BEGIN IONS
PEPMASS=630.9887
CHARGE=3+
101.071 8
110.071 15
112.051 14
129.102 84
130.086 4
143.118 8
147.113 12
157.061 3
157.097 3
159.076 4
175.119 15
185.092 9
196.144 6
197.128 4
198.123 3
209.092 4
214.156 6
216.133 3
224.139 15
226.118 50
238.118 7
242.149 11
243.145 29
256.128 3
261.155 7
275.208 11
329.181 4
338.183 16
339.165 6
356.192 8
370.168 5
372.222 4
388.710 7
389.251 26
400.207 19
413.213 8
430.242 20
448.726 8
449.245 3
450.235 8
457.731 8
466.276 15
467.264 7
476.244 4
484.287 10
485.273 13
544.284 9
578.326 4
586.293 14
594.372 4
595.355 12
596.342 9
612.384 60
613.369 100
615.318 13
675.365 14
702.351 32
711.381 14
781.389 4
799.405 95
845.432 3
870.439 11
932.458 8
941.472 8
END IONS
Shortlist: {"KLSSSTATSSAAPSANPSAR": "very high"}
Mods: none; Molecular formula: C76H131N25O31; Precursor mass error: -0.0 ppm; Intensity explained: 35%; Cleavages seen: 10 of 19; Species: Neurospora crassa; Neutral mass: 1889.944 Da; Order not fixed by the main ion series: K1-A7, P17-A19
Peak labels:
ion	m/z
y1	175.119
int(APS-18)	238.118
int(APS)	256.128
b7-18^2+	329.181
b7^2+	338.183
int(PSAN)	370.168
b8^2+	388.710
y8^2+	400.207
y4-17	413.213
y4	430.242
b5-18	485.273
y5	544.284
b13-18^2+	586.293
y6	615.318
b7	675.365
y7	702.351
y8-18	781.389
y8	799.405
b9-18	845.432
y9	870.439
b10-18	932.458
y10	941.472

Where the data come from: Species sampled: Neurospora crassa. Sample details: strain: FGSC 2489; genotype: wild type; medium: Vogel's salts, pre-grown on 2% sucrose; treatment: glucomannodextrins; dose: 2 mM; time: 2 minute. Cleaved with trypsin. The measurements were made on Q Exactive.